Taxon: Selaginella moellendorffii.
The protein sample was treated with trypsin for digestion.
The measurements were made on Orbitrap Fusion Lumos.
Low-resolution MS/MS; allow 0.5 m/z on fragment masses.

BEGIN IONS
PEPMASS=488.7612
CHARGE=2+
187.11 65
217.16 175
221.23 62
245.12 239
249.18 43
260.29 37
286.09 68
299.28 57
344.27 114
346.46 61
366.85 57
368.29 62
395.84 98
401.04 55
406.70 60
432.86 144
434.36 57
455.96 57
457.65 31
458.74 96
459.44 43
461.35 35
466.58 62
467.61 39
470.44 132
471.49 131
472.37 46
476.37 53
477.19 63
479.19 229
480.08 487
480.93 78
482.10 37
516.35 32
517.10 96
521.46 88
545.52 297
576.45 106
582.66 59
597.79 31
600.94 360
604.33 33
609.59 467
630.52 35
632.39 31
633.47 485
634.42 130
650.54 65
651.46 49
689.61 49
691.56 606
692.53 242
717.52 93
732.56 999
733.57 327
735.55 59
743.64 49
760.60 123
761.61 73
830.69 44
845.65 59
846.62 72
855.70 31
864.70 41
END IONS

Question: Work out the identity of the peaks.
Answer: 576.45 y6, 633.47 y7, 732.56 y8, 845.65 y9, 245.12 b2, 344.27 b3, 545.52 b6, 717.52 b8, 830.69 b9, 217.16 a2, 480.08 precursor-H2O 2+, 634.42 y7 isotope, 733.57 y8 isotope

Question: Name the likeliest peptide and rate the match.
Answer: MLVGGSGDLK
How sure: 0.99

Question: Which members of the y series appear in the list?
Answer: y6, y7, y8 and y9.